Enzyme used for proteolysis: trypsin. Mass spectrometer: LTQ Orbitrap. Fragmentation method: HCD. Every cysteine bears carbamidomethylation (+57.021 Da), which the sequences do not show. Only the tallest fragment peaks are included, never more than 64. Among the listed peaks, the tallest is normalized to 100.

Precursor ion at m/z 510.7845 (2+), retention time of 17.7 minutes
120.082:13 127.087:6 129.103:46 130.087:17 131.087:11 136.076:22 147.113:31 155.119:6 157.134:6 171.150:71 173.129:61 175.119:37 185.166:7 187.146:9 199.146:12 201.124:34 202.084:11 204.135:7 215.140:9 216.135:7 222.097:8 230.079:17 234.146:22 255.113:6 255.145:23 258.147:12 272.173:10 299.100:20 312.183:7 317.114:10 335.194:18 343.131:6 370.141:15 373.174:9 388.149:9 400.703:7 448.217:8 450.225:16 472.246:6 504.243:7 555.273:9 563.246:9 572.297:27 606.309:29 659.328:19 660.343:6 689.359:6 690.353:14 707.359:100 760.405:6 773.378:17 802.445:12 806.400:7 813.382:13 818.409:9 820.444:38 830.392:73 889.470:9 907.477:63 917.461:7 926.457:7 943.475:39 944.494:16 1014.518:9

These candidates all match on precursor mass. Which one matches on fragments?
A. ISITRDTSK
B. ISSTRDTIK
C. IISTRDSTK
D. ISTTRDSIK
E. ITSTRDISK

Best fit: A
Ion types: b and y; matched: 9 for A, 5 for B, 6 for C, 4 for D and 4 for E.

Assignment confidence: fairly confident, 90%
Fragment matches: 129.103 is y(1)-H2O, 130.087 is y(1)-NH3, 147.113 is y(1), 173.129 is a(2), 201.124 is b(2), 216.135 is y(2)-H2O, 234.146 is y(2), 335.194 is y(3), 450.225 is y(4), 606.309 is y(5), 689.359 is y(6)-H2O, 690.353 is y(6)-NH3, 707.359 is y(6), 802.445 is y(7)-H2O, 820.444 is y(7), 889.470 is y(8)-H2O, 907.477 is y(8)
Likely co-fragmented peptide: VVDNSALGNSPYHR [z=3] - 175.119 is y(1), 199.146 is b(2), 572.297 is y(4), 659.328 is y(5), 830.392 is y(7), 943.475 is y(8), 1014.518 is y(9)